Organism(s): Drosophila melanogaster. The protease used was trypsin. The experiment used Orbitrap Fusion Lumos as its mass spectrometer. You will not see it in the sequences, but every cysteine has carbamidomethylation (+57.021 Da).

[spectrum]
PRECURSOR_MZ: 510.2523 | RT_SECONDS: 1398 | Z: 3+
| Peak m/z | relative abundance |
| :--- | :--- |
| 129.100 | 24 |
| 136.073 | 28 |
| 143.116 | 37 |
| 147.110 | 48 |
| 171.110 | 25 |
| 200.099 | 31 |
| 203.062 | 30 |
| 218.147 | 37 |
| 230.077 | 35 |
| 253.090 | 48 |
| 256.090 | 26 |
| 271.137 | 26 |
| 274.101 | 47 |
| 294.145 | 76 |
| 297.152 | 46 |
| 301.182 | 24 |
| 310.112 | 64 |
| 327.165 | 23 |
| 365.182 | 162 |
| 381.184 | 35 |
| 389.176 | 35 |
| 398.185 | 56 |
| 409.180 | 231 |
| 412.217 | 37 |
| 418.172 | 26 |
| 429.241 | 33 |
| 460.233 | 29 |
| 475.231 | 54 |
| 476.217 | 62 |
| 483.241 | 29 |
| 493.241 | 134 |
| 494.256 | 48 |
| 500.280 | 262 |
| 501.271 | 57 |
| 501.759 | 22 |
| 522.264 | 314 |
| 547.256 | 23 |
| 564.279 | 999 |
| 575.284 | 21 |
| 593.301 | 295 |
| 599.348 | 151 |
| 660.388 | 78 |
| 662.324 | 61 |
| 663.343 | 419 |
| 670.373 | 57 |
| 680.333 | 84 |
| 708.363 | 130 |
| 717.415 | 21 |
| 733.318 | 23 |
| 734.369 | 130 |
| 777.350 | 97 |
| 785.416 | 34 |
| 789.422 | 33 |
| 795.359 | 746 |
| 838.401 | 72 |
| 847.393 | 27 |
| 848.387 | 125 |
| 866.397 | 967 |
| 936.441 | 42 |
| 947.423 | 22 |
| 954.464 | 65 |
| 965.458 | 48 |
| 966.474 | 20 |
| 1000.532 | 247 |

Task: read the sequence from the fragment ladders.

With m/z 510.2523 and charge 3+, the precursor has a neutral mass of 1527.735 Da.

y ladder (C-terminus first), start = water + proton (19.018):
y1 147.110: +128.092 = K
y2 294.145: +147.035 = M(+15.99)
y3 365.182: +71.037 = A
y4 493.241: +128.059 = Q
y5 564.279: +71.038 = A
y6 663.343: +99.064 = V
y7 734.369: +71.026 = A
y9 936.441: +202.072 = perhaps A + M, or D + S (order unknown)
Remainder from the last y ion to MH+: 592.30 = an open gap

We read the b series from the N-terminus, starting from a proton (1.007):
b2 253.090: +252.083 = perhaps D + H (order unknown)
b3 310.112: +57.022 = G
b4 409.180: +99.068 = V
b5 522.264: +113.084 = L/I
b6 593.301: +71.037 = A
b7 680.333: +87.032 = S
b8 795.359: +115.026 = D
b9 866.397: +71.038 = A
b10 965.458: +99.061 = V

Reading, N- to C-terminus: <252.083>GVLASDAVAQAM[+15.9949]K (unresolved stretches are given as masses). Each L may be isoleucine.

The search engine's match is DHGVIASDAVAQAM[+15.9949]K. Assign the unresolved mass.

- DH: calculated 252.086, observed 252.083
Calculated mass 1527.735 Da; observed 1527.735 Da.

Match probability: 99%
Fragment ions:
y1-H2O: 129.10
int. AV-CO: 143.12
y1: 147.11
int. AV: 171.11
b2: 253.09
int. ASD-H2O: 256.09
int. AQA: 271.14
int. ASD: 274.10
y2: 294.15
b6^2+: 297.15
b3: 310.11
y3: 365.18
a4: 381.18
b8-H2O^2+: 389.18
b8^2+: 398.19
b4: 409.18
int. AQAM[+15.9949]: 418.17
y4-CH4SO: 429.24
y4-H2O: 475.23
y4-NH3: 476.22
b10^2+: 483.24
y4: 493.24
y5-CH4SO: 500.28
b5: 522.26
y5-NH3: 547.26
y5: 564.28
b6-H2O: 575.28
b6: 593.30
y6-CH4SO: 599.35
b7-H2O: 662.32
y6: 663.34
b7: 680.33
y7: 734.37
b8-H2O: 777.35
y8-CH4SO: 785.42
b8: 795.36
a9: 838.40
b9-H2O: 848.39
b9: 866.40
y9: 936.44
b10: 965.46